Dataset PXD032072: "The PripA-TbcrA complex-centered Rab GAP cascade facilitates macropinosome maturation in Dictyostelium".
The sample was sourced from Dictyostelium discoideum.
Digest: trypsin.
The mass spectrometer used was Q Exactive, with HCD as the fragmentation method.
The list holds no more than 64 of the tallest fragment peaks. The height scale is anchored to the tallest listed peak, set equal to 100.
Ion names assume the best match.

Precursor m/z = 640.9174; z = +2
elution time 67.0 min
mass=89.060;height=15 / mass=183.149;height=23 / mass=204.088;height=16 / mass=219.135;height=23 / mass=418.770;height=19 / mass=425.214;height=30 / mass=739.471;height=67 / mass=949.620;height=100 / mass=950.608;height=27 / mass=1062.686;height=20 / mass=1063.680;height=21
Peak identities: y2 = 219.135; b7 = 739.471; b8++ = 418.770; b9 = 949.620; b10 = 1062.686; b10 isotope = 1063.680
Suggested sequence: KPISISIPLIIS
ID confidence: 90%
Close rivals: n/a
Modified residues: none
Theoretical neutral mass: 1279.8115 Da
Intensity explained: 69%
Protein match: Abnormal spindle-like microcephaly-associated protein ASH domain-containing protein (DDB_G0276679, Q551B0)
Protein positions: 106-117
Measured neutral mass: 1279.820 Da
Order not fixed by the main ion series: K1-I7, I11-S12